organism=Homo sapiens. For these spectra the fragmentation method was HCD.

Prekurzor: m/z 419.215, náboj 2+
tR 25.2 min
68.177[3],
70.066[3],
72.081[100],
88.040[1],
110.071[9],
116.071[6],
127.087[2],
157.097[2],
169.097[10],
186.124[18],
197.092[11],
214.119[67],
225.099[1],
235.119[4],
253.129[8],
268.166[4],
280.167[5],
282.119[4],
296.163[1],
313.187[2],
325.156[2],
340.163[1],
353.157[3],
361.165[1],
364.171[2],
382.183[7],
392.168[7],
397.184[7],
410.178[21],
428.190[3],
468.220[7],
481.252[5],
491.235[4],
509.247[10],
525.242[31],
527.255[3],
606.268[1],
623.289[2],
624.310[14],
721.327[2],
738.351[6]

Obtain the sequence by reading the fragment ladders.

For the precursor at m/z 419.215 in charge state 2+, the neutral mass is 836.415 Da.

The y ions, taken from the C-terminus, build up from water plus a proton (19.018):
y1 116.071: +97.053 = P
y2 253.129: +137.058 = H
y3 340.163: +87.034 = S
y4 397.184: +57.021 = G
y5 468.220: +71.036 = A
y6 525.242: +57.022 = G
y7 624.310: +99.068 = V
y8 738.351: +114.041 = N
MH+ - last y ion: 99.07 = V

For the b series, read from the N-terminus and start from a proton (1.007):
b2 214.119: +213.112 = a gap that may be G + R, or N + V (this step gives no order)
b3 313.187: +99.068 = V

The sequence assigned to this spectrum is VNVGAGSHP, and its computed mass is 836.414 Da.

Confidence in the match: high, 99%
Peaks accounted for:
* 70.066 = P immonium
* 72.081 = V immonium
* 110.071 = H immonium
* 116.071 = y1
* 157.097 = VG internal
* 186.124 = a2
* 197.092 = b2-NH3
* 214.119 = b2
* 225.099 = SH internal
* 235.119 = y2-H2O
* 253.129 = y2
* 282.119 = GSH internal
* 296.163 = b3-NH3
* 313.187 = b3
* 340.163 = y3
* 353.157 = AGSH internal
* 361.165 = y8-NH3²⁺
* 397.184 = y4
* 468.220 = y5
* 525.242 = y6
* 624.310 = y7
* 721.327 = y8-NH3
* 738.351 = y8